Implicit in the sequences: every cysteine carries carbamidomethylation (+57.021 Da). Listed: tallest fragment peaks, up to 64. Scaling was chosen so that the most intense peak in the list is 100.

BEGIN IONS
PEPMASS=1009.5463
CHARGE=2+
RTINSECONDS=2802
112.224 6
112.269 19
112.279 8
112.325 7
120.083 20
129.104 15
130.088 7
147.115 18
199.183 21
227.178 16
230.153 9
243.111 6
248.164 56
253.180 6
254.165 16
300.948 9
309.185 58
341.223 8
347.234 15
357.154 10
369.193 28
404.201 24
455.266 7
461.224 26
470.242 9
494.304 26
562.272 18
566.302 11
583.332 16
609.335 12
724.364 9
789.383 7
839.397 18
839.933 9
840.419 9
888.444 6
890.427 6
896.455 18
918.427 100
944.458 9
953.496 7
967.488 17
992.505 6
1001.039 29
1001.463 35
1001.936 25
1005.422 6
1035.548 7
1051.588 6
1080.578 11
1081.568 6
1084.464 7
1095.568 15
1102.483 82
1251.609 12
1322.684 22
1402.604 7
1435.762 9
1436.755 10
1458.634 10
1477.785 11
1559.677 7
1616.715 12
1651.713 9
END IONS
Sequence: LLNNQINQLKDDDFVTK
Conf.: 0.99
Molecular formula: C88H144N24O30 | Calculated mass: 2017.0480 Da | Intensity explained: 38% | Neutral mass: 2017.078 Da
Assigned peaks:
- immonium F, 120.083
- y1-H2O, 129.104
- y1-NH3, 130.088
- y1, 147.115
- a2, 199.183
- b2, 227.178
- y2-H2O, 230.153
- y2, 248.164
- b3, 341.223
- y3, 347.234
- b4, 455.266
- int LNNQ, 470.242
- y4, 494.304
- b5-NH3, 566.302
- b5, 583.332
- y5, 609.335
- y6, 724.364
- y7, 839.397
- y15++, 896.455
- y8, 967.488
- precursor-NH3++, 1001.039
- y9, 1080.578
- y11, 1322.684
- y12, 1435.762
- y12 M+1, 1436.755

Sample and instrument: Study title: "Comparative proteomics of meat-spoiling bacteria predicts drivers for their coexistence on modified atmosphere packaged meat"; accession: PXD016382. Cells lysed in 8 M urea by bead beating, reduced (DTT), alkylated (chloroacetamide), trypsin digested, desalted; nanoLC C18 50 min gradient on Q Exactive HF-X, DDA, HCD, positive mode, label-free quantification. Sample details: material: bacterial cells; medium: meat simulation medium; time: exponential growth phase. Proteolytic enzyme: trypsin. Spectra were acquired by HCD fragmentation; the instrument was Q Exactive HF-X.